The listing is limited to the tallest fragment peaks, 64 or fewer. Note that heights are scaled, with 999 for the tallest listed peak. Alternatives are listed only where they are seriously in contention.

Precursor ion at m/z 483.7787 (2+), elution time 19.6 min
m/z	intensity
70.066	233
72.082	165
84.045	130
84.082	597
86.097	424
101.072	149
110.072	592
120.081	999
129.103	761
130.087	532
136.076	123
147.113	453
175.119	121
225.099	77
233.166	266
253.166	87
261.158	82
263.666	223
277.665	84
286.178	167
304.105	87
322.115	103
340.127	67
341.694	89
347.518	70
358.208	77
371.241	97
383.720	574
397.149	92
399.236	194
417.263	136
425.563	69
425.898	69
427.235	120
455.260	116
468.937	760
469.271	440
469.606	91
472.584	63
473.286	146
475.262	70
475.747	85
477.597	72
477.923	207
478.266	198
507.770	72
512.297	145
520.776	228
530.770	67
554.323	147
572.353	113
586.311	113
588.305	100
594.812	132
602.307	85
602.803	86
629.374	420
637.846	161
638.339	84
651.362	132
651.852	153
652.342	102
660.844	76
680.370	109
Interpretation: QRLNPPGGK
How sure: 98%
Explained intensity: 30%
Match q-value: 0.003
Precursor neutral mass: 965.543 Da
Order taken from the database: Q1-R2, L3-N4
Matched peaks: 129.10 (y(1)-18) | 84.08 (K-17 immonium) | 130.09 (y(1)-17) | 147.11 (y(1)) | 86.10 (L/I immonium) | 70.07 (P immonium) | 101.07 (a(1)) | 512.30 (b(4)) | 84.05 (Q-17 immonium) | 455.26 (y(5)) | 341.69 (y(7)^2) | 261.16 (y(3)) | 358.21 (y(4)) | 475.26 (prec-17^2)
Probable second peptide in the scan: DSHGVAQVR (2+), giving 175.12 (y(1)) | 340.13 (b(3)) | 397.15 (b(4)) | 473.29 (y(4)) | 572.35 (y(5)) | 629.37 (y(6))

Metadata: Sample source (organism): Mus musculus. The sample: strain: NRAS-mutated mouse melanoma cells; material: cultured melanoma cells; medium: HAM F-12 with 10% fetal bovine serum; extract: anti-ARAF immunoprecipitation, on-bead tryptic digest. The sample was digested using trypsin. Spectra were recorded on Q Exactive HF-X using HCD fragmentation.